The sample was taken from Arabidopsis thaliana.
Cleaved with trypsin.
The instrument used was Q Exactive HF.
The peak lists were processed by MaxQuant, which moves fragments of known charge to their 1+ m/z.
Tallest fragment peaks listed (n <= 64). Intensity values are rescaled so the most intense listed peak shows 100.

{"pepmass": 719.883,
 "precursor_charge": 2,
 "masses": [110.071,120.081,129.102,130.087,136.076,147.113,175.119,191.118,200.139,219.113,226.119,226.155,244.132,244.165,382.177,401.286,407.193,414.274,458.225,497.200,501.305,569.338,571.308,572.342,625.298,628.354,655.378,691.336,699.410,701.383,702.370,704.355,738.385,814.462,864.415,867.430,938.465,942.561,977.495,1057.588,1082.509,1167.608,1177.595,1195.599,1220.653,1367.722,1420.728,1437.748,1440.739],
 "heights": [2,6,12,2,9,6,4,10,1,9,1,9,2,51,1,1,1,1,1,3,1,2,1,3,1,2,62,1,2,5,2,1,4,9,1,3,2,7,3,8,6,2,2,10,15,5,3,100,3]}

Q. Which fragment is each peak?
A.
* 147.11 = y1 +K
* 244.17 = y2 +P
* 414.27 = y4 +GI
* 501.31 = y5 +S
* 572.34 = y6 +A
* 701.38 = y7 +E
* 814.46 = y8 +L
* 942.56 = y9 +K
* 1057.59 = y10 +D
* 1220.65 = y11 +Y
* 1367.72 = y12 +F
* 219.11 = b2 +AF
* 382.18 = b3 +Y
* 497.20 = b4 +D
* 625.30 = b5 +K
* 738.39 = b6 +L
* 867.43 = b7 +E
* 938.47 = b8 +A
* 1082.51 = b10 +SG
* 1195.60 = b11 +I
* 129.10 = y1-H2O
* 130.09 = y1-NH3
* 226.16 = y2-H2O
* 1177.60 = b11-H2O
* 191.12 = a2
* 1167.61 = a11
* 407.19 = internal-YDK
* 120.08 = immonium F
* 136.08 = immonium Y

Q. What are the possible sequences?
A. AFYDKLEASGIPK 99%

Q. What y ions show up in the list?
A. y1, y2, y4, y5, y6, y7, y8, y9, y10, y11 and y12.

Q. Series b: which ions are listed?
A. b2, b3, b4, b5, b6, b7, b8, b10 and b11.

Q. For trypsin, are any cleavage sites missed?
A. 1, C-terminal to K5.